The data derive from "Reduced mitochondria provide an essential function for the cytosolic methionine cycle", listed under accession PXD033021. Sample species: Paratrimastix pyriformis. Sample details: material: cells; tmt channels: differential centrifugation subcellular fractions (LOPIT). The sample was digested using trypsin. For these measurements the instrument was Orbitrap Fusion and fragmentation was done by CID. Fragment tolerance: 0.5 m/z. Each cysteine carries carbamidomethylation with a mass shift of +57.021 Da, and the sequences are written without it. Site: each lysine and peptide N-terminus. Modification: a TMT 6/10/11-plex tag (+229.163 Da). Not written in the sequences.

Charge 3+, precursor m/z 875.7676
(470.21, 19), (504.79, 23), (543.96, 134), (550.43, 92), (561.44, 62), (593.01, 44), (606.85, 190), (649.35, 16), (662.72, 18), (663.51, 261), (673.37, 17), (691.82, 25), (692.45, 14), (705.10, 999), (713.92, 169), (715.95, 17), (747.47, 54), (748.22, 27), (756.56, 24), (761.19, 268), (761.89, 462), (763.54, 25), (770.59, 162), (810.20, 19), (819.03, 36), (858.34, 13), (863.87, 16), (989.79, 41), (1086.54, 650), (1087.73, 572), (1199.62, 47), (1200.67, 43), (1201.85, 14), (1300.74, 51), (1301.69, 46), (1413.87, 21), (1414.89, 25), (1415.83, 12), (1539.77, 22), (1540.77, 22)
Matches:
#1 AAGEDHECILTLPPCVIEESR [highly likely, 90%]
Modified residues: only the fixed ones; Chemical formula: C108[13C]4H182N29[15N]O38S2; Calculated mass: 2624.2777 Da; Mass error: +1.2 ppm; Bond coverage: 7 of 20; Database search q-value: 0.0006; Taxon: Paratrimastix pyriformis
Fragment ions: 1086.54: y9 | 543.96: y9 2+ | 1199.62: y10 | 1300.74: y11 | 1413.87: y12 | 673.37: b5 | 550.43: b8 2+ | 606.85: b9 2+ | 663.51: b10 2+ | 713.92: b11 2+ | 1539.77: b12 | 770.59: b12 2+ | 819.03: b13 2+ | 705.10: b11-H2O 2+ | 761.19: b12-H2O 2+ | 1200.67: y10 iso1 | 1301.69: y11 iso1 | 1540.77: b12 iso1